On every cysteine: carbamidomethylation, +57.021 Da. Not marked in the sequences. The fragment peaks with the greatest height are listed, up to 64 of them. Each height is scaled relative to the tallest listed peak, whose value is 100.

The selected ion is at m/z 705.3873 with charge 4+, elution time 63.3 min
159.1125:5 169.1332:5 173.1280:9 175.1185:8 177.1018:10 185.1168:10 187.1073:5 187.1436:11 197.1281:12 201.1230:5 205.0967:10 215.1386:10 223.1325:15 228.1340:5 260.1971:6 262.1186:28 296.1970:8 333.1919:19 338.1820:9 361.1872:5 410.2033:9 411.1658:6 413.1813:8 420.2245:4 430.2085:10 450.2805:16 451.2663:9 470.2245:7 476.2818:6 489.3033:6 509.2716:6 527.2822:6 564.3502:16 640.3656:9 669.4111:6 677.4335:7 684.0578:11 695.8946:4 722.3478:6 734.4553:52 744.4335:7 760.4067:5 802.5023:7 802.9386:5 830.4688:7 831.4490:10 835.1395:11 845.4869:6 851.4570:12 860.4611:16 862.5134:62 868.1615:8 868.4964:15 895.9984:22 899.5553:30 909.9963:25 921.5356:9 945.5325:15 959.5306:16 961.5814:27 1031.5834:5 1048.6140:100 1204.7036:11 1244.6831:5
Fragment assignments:
489.3033  y5
830.4688  y8
1244.6831  y12
802.9386  y15++
831.4490  b17++
201.1230  y2-NH3
527.2822  b6-H2O
640.3656  b7-H2O
Ranking:
#1 TAGTLTIIDTGIGMTKSDLVNNLGTIAK (toss-up)
Neutral mass: 2817.520 Da
Further peaks fit a co-eluting peptide: GFGVSVQGIIIYR, 2+, precursor 704.90. Ions: y1 175.1185, b2 205.0967, b3 262.1186, y2 338.1820, b4 361.1872, y3 451.2663, y4 564.3502, y5 677.4335, y6 734.4553, y7 862.5134, y8 961.5814, y9 1048.6140, y11 1204.7036

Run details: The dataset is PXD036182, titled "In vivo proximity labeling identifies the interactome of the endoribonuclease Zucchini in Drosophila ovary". Sample species: Drosophila melanogaster. Recorded for this sample: material: ovary; genotype: transgenic Zucchini-TurboID; treatment: bait: Zucchini-TurboID; extract: streptavidin-enriched biotinylated peptides. Proteins were cut into peptides with trypsin. Precursors were fragmented using HCD; instrument: Orbitrap Eclipse.